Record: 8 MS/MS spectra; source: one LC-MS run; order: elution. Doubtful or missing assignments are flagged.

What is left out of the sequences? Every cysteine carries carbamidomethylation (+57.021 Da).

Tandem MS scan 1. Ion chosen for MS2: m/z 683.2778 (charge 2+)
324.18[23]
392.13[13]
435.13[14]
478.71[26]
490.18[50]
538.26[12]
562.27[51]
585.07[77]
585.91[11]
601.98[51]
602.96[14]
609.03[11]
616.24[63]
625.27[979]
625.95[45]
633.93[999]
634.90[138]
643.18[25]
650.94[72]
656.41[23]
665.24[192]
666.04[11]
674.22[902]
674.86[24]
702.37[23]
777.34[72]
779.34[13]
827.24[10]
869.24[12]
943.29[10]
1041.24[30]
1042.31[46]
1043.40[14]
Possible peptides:
* EIS[Phospho]SS[Phospho]PTSKNR (0.80)
* EISS[Phospho]S[Phospho]PTSKNR (0.10)
Taxon: Mus musculus | Neutral mass: 1364.541 Da
Interpreted peaks (best match): y8 2+ = 478.71, b9-H3PO4 2+ = 490.18, y9 2+ = 562.27, parent-H3PO4 2+ = 633.93, parent-H2O 2+ = 674.22, y6 = 702.37

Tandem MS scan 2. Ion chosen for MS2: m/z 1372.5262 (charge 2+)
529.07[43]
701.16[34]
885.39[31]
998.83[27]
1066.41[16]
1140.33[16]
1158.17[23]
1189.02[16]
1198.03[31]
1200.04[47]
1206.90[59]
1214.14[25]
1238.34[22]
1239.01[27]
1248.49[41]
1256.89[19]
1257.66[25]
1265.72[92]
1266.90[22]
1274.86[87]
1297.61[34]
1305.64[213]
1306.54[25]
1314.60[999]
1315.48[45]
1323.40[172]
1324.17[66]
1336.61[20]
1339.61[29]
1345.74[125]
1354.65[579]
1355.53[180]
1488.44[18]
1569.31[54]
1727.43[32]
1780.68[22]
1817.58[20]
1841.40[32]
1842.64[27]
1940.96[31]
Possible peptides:
* ESDTKNEVNGTSEDIKS[Phospho]EGDT[Phospho]QSN (0.40)
* ESDTKNEVNGTSEDIKS[Phospho]EGDTQS[Phospho]N (0.25)
* ESDTKNEVNGTS[Phospho]EDIKSEGDT[Phospho]QSN (0.05)
* something unlisted (0.30)
Neutral mass: 2743.038 Da
Interpreted peaks (best match): y4 = 529.07, y6 = 701.16, b8-H2O = 885.39, y10-H3PO4 = 1140.33, y21-H2O 2+ = 1198.03, y21 2+ = 1206.90, b22-H3PO4 2+ = 1214.14, y10 = 1238.34, b23-H3PO4 2+ = 1257.66, parent-H3PO4 2+ = 1323.40, b14-H2O = 1488.44, y13 = 1569.31, y15 = 1727.43, y16 = 1841.40

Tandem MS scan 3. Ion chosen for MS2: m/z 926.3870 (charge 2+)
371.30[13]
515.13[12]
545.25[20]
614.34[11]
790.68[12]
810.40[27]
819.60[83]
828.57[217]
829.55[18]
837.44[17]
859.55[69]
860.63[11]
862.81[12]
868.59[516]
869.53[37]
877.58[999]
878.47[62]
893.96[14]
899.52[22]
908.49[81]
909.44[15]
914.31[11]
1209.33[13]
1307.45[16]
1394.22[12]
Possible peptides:
* SSARLS[Phospho]QSS[Phospho]QDSSPVR (0.25)
* SSARLS[Phospho]QS[Phospho]SQDSSPVR (0.15)
* S[Phospho]SARLSQSS[Phospho]QDSSPVR (0.10)
* SS[Phospho]ARLSQSS[Phospho]QDSSPVR (0.10)
* something unlisted (0.40)
Neutral mass: 1850.759 Da
Interpreted peaks (best match): y3 = 371.30, y5 = 545.25, b7 = 810.40, parent-H3PO4 2+ = 877.58, b11-H3PO4 = 1209.33, b11 = 1307.45

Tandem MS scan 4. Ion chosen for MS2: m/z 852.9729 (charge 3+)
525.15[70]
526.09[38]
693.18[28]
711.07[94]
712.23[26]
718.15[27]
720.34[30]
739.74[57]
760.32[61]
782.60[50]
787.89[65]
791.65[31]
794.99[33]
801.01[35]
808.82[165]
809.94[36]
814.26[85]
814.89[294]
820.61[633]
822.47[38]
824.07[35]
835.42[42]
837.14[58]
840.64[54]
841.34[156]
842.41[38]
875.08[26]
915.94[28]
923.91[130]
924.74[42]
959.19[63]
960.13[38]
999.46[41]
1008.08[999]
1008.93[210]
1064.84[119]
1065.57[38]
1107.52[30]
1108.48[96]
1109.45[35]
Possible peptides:
* [Gln->pyro-Glu]-QTESNPAMS[Phospho]NSDEES[Phospho]NGTMKEK (0.20)
* [Gln->pyro-Glu]-QTESNPAMS[Phospho]NS[Phospho]DEESNGTMKEK (0.20)
* [Gln->pyro-Glu]-QTESNPAMSNS[Phospho]DEES[Phospho]NGTMKEK (0.15)
* [Gln->pyro-Glu]-QTESNPAMS[Phospho]NSDEESNGT[Phospho]MKEK (0.15)
* something unlisted (0.30)
Neutral mass: 2555.897 Da
Interpreted peaks (best match): b7 = 711.07, b7 M+1 = 712.23, a8 = 814.26, parent-H3PO4 3+ = 820.61, y15 2+ or b16-H2O 2+ = 923.91, y17 2+ = 1008.08, y18 2+ = 1064.84, y19 2+ = 1108.48

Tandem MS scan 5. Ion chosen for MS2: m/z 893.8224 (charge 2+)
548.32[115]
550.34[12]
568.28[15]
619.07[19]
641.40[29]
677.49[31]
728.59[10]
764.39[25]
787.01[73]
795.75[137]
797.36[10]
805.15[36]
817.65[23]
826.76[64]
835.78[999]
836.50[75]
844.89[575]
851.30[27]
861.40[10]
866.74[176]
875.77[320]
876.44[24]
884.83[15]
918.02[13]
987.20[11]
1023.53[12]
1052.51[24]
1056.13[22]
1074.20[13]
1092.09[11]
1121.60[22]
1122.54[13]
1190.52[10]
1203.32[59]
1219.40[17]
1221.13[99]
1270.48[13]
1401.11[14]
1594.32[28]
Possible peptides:
* ERS[Phospho]DS[Phospho]GGSSSEPFER (0.75)
* ERS[Phospho]DSGGS[Phospho]SSEPFER (0.20)
Taxon: Mus musculus | Neutral mass: 1785.630 Da
Interpreted peaks (best match): y4 = 548.32, y5 = 677.49, y6 = 764.39, parent-H3PO4 2+ = 844.89, y7 = 851.30, y10 = 1052.51, y11-H3PO4 = 1121.60, y11-H3PO4 M+1 = 1122.54, b11-H2O = 1221.13

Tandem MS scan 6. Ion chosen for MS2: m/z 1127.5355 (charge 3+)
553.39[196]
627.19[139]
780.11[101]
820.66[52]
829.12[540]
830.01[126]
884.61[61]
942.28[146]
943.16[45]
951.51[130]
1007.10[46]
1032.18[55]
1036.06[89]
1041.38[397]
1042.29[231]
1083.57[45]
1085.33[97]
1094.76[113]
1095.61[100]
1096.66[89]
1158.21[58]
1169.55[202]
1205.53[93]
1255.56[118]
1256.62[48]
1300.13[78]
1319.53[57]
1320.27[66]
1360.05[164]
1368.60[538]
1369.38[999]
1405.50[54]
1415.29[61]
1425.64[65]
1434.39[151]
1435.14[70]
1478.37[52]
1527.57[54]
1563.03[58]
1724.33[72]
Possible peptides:
* EQAGQMPETAAGEPTPEPPRTSS[Phospho]PTSLPPLAR (0.70)
* EQAGQMPETAAGEPTPEPPRTS[Phospho]SPTSLPPLAR (0.15)
* something unlisted (0.15)
Neutral mass: 3379.585 Da
Interpreted peaks (best match): y5 = 553.39, b6-H2O = 627.19, y15-H3PO4 2+ or y22 3+ = 780.11, y15 2+ = 829.12, y16-H2O 2+ = 884.61, y17 2+ = 942.28, y9 = 951.51, y19-H2O 2+ = 1032.18, y19 2+ = 1041.38, y21-H3PO4 2+ = 1085.33, parent-H3PO4 3+ = 1094.76, y22 2+ = 1169.55, y11 = 1205.53, y26-H3PO4 2+ = 1319.53, y26-NH3 2+ or y26-H2O 2+ = 1360.05, y26 2+ = 1368.60, b27-H2O 2+ = 1405.50, y27 2+ = 1434.39

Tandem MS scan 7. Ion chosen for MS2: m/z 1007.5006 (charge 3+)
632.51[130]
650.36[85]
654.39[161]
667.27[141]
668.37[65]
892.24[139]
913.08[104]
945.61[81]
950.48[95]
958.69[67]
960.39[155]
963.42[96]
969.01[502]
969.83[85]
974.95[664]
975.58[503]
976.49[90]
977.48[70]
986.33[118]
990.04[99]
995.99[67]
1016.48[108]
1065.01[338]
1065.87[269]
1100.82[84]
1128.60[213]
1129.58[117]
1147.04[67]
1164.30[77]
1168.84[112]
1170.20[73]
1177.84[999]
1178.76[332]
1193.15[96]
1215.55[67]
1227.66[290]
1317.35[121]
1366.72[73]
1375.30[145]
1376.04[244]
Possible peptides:
* WPQGVVPQPPPSTPATTEITTT[Phospho]PERPR (0.50)
* WPQGVVPQPPPSTPATTEITT[Phospho]TPERPR (0.10)
* WPQGVVPQPPPSTPATTEIT[Phospho]TTPERPR (0.10)
* WPQGVVPQPPPSTPATT[Phospho]EITTTPERPR (0.10)
* something unlisted (0.20)
Neutral mass: 3019.480 Da
Interpreted peaks (best match): b6-NH3 = 650.36, y5 = 654.39, b6 = 667.27, b6 M+1 = 668.37, b8 = 892.24, y25 3+ or y26-H3PO4 3+ = 913.08, y26 3+ = 945.61, parent-H3PO4 3+ = 974.95, y18 2+ = 1016.48, y19 2+ = 1065.01, y21 2+ = 1177.84, b25 2+ = 1375.30

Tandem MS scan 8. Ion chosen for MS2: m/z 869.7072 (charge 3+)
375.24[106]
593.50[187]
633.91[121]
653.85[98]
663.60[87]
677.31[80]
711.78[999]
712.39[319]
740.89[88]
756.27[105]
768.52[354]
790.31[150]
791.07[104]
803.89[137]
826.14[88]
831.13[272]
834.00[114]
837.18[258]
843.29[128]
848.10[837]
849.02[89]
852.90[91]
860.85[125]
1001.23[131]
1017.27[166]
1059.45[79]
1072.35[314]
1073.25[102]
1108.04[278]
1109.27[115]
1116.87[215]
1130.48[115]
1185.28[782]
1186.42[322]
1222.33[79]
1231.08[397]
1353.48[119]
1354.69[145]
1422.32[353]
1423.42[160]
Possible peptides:
* HNLFEDNMALPS[Phospho]ESVS[Phospho]SLTDLK (0.30)
* HNLFEDNMALPS[Phospho]ESVSS[Phospho]LTDLK (0.25)
* HNLFEDNMALPSES[Phospho]VS[Phospho]SLTDLK (0.15)
* HNLFEDNMALPSES[Phospho]VSS[Phospho]LTDLK (0.15)
* something unlisted (0.15)
Taxon: Mus musculus | Neutral mass: 2606.100 Da
Interpreted peaks (best match): y3 = 375.24, b10 2+ = 593.50, y11 2+ = 663.60, y12 2+ = 711.78, b13-H3PO4 2+ = 740.89, b6 = 756.27, y13 2+ = 768.52, b13 2+ = 790.31, y14 2+ = 803.89, y7-NH3 = 826.14, b15-H3PO4 2+ = 834.00, parent-H3PO4 3+ = 837.18, y7 = 843.29, b8 = 1001.23, b18-H3PO4 2+ = 1017.27, b9 = 1072.35, b9 M+1 = 1073.25, b19-H2O 2+ = 1108.04, b19 2+ = 1116.87, b10 = 1185.28, b10 M+1 = 1186.42, b21 2+ = 1231.08, y12 = 1422.32, y12 M+1 = 1423.42

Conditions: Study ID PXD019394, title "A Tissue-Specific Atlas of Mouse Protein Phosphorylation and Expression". Organism(s): Mus musculus. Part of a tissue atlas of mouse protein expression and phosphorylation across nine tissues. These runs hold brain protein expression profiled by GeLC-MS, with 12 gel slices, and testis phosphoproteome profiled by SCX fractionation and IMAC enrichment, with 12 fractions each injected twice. Recorded for this sample: run type: fraction series; material: testis; extract: phosphopeptides, SCX-IMAC enrichment; fraction: 6. The proteins underwent trypsin digestion. Spectra from LTQ Orbitrap, fragmentation method CID. Fragment tolerance: 0.5 m/z.